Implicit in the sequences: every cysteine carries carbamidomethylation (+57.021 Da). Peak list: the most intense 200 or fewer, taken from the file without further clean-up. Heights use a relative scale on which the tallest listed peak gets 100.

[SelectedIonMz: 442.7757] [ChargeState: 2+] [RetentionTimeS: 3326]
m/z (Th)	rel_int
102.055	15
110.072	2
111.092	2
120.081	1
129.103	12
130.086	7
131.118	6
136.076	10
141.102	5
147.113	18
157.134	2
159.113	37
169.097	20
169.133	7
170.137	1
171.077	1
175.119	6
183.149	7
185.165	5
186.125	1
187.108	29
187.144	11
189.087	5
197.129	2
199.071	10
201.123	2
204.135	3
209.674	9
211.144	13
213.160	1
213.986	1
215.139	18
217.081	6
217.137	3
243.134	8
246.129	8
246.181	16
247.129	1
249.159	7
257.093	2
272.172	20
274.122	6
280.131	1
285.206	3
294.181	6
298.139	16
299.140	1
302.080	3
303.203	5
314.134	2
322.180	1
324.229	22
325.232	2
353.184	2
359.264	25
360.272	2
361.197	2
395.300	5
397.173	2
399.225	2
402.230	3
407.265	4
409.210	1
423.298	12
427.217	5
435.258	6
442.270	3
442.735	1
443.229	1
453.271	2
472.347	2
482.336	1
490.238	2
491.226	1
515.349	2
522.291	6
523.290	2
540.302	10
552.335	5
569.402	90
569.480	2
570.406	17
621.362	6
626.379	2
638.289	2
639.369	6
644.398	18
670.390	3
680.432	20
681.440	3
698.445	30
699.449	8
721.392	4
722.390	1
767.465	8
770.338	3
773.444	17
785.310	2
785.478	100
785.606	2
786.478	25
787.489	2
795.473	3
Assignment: VSEPILVK (0.99)
Modified residues: none; Calculated monoisotopic mass: 883.5379 Da; Mass error: -1.2 ppm; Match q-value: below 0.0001; Neutral mass: 883.537 Da; Residues whose order the peaks leave open: none
Fragment annotation:
ion	m/z
y1+	147.113
y2+	246.181
y3+	359.264
y4+	472.347
y5+	569.402
y5++	285.206
y6+	698.445
y7+	785.478
b2+	187.108
b6+	639.369
y1-H2O+	129.103
y1-NH3+	130.086
y6-H2O+	680.432
y7-H2O+	767.465
b2-H2O+	169.097
b3-H2O+	298.139
b6-H2O+	621.362
a2+	159.113
internal PI-CO	183.149
internal LV-CO	185.165
internal SE-CO	189.087
internal SE-H2O	199.071
internal PI	211.144
internal LV	213.160
internal SE	217.081
internal SEP	314.134
internal PIL	324.229
internal PILV	423.298
internal SEPI	427.217
internal EPIL	453.271
imm(E)	102.055
b3-H2O+ isotope	299.140
internal PIL isotope	325.232
y3+ isotope	360.272
y5+ isotope	570.406
y6-H2O+ isotope	681.440
y6+ isotope	699.449
y7+ isotope	786.478
y7+ 2nd isotope	787.489

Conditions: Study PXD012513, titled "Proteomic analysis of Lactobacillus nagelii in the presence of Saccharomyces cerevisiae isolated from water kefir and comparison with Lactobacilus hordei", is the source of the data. Recorded for this sample: organism: Liquorilactobacillus hordei; strain: TMW 1.1822; material: whole culture cells; treatment: none (single culture); time: 10 hour; medium: water kefir medium. Digestion of the proteins employed trypsin. The instrument was Q Exactive HF, and the fragmentation method was HCD.